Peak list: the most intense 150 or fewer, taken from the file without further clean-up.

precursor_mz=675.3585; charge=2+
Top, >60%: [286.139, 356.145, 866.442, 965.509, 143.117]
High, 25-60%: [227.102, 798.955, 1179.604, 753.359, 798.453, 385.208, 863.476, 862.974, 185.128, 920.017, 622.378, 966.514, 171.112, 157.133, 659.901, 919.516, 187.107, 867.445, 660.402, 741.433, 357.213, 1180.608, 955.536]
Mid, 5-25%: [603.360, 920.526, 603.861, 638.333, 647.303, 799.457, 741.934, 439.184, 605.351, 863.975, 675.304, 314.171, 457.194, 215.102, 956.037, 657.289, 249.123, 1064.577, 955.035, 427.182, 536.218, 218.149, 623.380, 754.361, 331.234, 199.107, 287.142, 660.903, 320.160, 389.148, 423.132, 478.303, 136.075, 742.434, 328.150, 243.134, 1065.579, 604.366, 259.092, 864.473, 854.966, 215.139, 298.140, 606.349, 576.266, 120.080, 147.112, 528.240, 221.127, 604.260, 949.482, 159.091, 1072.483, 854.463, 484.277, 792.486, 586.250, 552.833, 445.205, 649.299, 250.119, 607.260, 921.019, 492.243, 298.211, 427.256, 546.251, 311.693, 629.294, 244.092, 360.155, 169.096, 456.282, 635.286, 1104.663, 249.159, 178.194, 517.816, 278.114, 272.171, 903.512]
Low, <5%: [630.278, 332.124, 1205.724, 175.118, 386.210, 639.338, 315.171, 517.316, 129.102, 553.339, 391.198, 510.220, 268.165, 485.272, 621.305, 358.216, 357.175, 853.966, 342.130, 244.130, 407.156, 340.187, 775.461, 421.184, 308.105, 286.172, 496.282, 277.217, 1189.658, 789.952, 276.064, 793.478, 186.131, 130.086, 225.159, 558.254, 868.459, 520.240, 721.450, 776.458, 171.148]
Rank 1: AVDVVLDC(cam)FLAK (0.99)
Molecular formula: C61H100N14O18S; Mass error: -2.7 ppm; Matched intensity: 36%; Backbone bonds with an ion: 10 of 11; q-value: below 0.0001; Species: Homo sapiens; Stretches of unproven order: A1-V2
Identified fragments: 147.112 is y1+; 218.149 is y2+; 331.234 is y3+; 478.303 is y4+; 638.333 is y5+; 753.359 is y6+; 866.442 is y7+; 965.509 is y8+; 1064.577 is y9+; 1179.604 is y10+; 171.112 is b2+; 286.139 is b3+; 385.208 is b4+; 484.277 is b5+; 129.102 is y1-H2O+; 130.086 is y1-NH3+; 621.305 is y5-NH3+; 143.117 is a2+; 357.213 is a4+; 456.282 is a5+; 314.171 is internal VDV; 389.148 is internal LDC(cam); 423.132 is internal DC(cam)F; 536.218 is internal LDC(cam)F; 120.080 is imm(F); 287.142 is b3+ isotope; 315.171 is internal VDV isotope; 358.216 is a4+ isotope; 386.210 is b4+ isotope; 639.338 is y5+ isotope; 754.361 is y6+ isotope; 867.445 is y7+ isotope; 966.514 is y8+ isotope; 1065.579 is y9+ isotope; 1180.608 is y10+ isotope
Probable second peptide in the scan: LALENYITALQAVPPRPR (3+, m/z 674.72): 175.118 is y1+; 185.128 is b2+; 272.171 is y2+; 298.211 is b3+; 427.256 is b4+; 622.378 is y5+; 721.450 is y6+; 792.486 is y7+; 1104.663 is y10+

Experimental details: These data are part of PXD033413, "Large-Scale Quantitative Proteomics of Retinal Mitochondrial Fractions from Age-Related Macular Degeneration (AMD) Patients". Organism of origin: Homo sapiens. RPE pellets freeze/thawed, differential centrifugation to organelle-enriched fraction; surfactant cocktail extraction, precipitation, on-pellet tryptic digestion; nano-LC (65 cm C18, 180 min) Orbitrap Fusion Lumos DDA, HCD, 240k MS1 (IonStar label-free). Enzymatic digestion was performed using trypsin. Instrument: Orbitrap Fusion Lumos.